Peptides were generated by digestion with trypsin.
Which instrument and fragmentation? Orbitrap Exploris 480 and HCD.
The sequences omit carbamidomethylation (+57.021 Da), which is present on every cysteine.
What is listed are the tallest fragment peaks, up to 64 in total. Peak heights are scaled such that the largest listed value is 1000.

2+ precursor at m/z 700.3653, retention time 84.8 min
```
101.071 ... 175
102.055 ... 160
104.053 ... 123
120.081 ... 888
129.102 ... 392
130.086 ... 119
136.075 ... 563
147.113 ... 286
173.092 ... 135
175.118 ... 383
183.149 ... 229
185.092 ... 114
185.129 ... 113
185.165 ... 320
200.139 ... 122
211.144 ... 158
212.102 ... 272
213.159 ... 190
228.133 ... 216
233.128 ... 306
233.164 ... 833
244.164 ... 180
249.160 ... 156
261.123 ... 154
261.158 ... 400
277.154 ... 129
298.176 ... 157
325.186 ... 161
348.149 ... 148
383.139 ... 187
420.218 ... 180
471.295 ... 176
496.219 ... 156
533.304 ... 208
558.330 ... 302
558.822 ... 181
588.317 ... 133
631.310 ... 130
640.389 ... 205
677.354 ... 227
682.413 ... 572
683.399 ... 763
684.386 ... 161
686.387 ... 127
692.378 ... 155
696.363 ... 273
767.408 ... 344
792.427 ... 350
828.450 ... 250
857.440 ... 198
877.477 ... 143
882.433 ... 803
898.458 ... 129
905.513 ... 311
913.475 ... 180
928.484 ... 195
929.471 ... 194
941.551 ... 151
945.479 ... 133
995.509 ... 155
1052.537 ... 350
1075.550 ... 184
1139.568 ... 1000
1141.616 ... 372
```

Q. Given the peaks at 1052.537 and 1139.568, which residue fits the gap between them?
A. The match is serine (S): gap 87.031, residue mass 87.032.

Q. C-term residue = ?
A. Arginine, i.e. R.

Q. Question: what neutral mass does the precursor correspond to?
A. 1398.716 Da. Working: subtract the proton mass 1.00728 from the m/z, then multiply by 2.

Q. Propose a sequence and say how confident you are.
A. LFSGIDAYISGTR
Chance of being right: 99%

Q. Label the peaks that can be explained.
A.
y11	1139.568
Imm-F	120.081
a2	233.164
y8	882.433
Imm-Y	136.075
b2	261.158
y1	175.118
y10	1052.537
y7	767.408
y6	696.363
y5	533.304
y4	420.218
y9	995.509

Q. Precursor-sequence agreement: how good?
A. The calculated m/z is 700.3644, so the error is +1.2 ppm.

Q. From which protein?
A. Peptidase M16 inactive domain protein (BILFYP9_02478, A0A6N2V7C4, Bacteroides intestinalis), residues 284 to 296 (other genes whose proteins hold it: 3).